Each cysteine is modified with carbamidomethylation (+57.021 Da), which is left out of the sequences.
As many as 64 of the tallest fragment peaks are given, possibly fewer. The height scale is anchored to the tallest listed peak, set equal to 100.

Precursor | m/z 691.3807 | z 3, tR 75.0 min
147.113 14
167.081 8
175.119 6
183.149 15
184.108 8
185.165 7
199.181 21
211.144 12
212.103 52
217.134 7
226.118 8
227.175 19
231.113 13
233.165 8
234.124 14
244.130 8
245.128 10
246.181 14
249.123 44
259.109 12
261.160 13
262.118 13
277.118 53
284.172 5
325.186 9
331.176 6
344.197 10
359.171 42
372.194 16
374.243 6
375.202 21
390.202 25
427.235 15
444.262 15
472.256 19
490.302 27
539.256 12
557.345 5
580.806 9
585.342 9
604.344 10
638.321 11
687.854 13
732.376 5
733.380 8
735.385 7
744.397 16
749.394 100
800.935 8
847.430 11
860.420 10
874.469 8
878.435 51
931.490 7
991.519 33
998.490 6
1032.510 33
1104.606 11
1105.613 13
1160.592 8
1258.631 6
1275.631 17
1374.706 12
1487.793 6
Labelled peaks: 147.113 is y(1) +K | 246.181 is y(2) +V | 490.302 is y(4) +PF | 604.344 is y(5) +N | 733.380 is y(6) +E | 847.430 is y(7) +N | 1032.510 is y(9) +GQ | 1160.592 is y(10) +K | 580.806 is y(10)++ | 1275.631 is y(11) +D | 638.321 is y(11)++ | 1374.706 is y(12) +V | 687.854 is y(12)++ | 1487.793 is y(13) +L | 744.397 is y(13)++ | 800.935 is y(14)++ +I | 874.469 is y(15)++ +F | 931.490 is y(16)++ +N | 211.144 is b(2) +LP | 325.186 is b(3) +N | 472.256 is b(4) +F | 585.342 is b(5) +I | 735.385 is y(13)-H2O++ | 183.149 is a(2) | 444.262 is a(4) | 557.345 is a(5) | 344.197 is int. PFV | 359.171 is int. PNF | 374.243 is int. FIL | 375.202 is int. NFI
Candidate peptides:
1) LPNFILVDKGQNENPFVK | 99%
Molecular formula: C96H150N24O27 | Theoretical neutral mass: 2071.1102 Da | Precursor mass error: +4.8 ppm | Intensity explained: 39% | Cleavages seen: 14 of 17 | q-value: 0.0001 | Protein: VWFA domain-containing protein (DPMN_143807, A0A9D4JKC9) | Measured neutral mass: 2071.120 Da

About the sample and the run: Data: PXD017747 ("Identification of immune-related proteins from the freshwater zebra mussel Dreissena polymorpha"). Derived from Dreissena polymorpha. The protease here was trypsin. Note that the instrument was Q Exactive HF.